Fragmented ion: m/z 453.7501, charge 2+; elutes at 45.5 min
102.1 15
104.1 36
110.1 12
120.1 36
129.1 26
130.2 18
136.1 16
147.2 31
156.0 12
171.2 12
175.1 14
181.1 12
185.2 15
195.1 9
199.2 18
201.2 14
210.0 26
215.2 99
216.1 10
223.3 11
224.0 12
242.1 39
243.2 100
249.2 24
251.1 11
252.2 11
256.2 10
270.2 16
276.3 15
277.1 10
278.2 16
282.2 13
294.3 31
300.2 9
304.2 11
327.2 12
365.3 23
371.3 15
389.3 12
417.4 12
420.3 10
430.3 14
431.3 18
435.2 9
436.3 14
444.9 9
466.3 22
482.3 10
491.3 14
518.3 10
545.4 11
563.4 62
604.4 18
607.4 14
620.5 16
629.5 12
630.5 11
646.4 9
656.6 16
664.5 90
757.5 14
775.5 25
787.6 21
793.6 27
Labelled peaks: 120.1 (Imm-F) | 147.2 (y1) | 215.2 (a2) | 243.2 (b2) | 276.3 (y2-18) | 294.3 (y2) | 365.3 (y3) | 444.9 (precursor-18^2) | 466.3 (y4) | 545.4 (y5-18) | 563.4 (y5) | 646.4 (y6-18) | 664.5 (y6) | 775.5 (y7-18) | 793.6 (y7)
Interpretation: LETPTAFK
Conf.: 99%
PTMs: none
Elemental formula: C42H67N9O13
Monoisotopic mass: 905.4858 Da
Backbone bonds with an ion: 7 of 7
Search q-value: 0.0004
Taxon: Deinococcus radiodurans
Observed mass: 905.486 Da
Stretches of unproven order: none

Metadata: Proteolytic enzyme: trypsin. Fragmentation method: HCD. Fragments were measured at unit resolution, so match them within 0.5 m/z.